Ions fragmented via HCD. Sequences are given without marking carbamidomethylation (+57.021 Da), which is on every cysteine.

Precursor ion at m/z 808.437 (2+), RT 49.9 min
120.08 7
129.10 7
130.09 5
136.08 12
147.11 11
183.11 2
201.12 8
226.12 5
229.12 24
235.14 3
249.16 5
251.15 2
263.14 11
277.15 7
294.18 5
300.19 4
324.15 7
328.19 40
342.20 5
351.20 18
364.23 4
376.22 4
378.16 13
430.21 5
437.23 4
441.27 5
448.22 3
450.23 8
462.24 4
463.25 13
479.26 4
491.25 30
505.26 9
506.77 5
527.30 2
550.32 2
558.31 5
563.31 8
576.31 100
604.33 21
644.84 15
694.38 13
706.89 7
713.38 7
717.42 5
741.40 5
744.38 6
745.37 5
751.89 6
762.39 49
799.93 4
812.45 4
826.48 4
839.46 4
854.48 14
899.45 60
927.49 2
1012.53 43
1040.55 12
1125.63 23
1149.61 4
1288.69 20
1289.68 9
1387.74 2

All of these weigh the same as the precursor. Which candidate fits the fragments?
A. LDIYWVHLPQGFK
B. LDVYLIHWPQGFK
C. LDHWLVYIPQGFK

Answer: B

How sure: 0.99
Peak identities: 120.08 = immonium F, 129.10 = y1-H2O, 130.09 = y1-NH3, 136.08 = immonium Y, 147.11 = y1, 201.12 = a2, 226.12 = int(PQ), 229.12 = b2, 235.14 = int(VY-CO), 251.15 = int(IH), 263.14 = int(VY), 277.15 = y2-NH3, 294.18 = y2, 300.19 = a3, 324.15 = int(HW), 328.19 = b3, 351.20 = y3, 364.23 = int(LIH), 376.22 = int(VYL), 378.16 = int(DVY), 430.21 = int(PQGF), 437.23 = int(IHW), 450.23 = y7²⁺, 462.24 = y4-NH3, 463.25 = a4, 479.26 = y4, 491.25 = b4, 506.77 = y8²⁺, 527.30 = int(YLIH), 563.31 = y9²⁺, 576.31 = y5, 604.33 = b5, 644.84 = y10²⁺, 694.38 = y11²⁺, 717.42 = b6, 745.37 = y6-NH3, 751.89 = y12²⁺, 762.39 = y6, 799.93 = parent-NH3²⁺, 826.48 = a7, 854.48 = b7, 899.45 = y7, 1012.53 = y8, 1040.55 = b8, 1125.63 = y9, 1288.69 = y10, 1387.74 = y11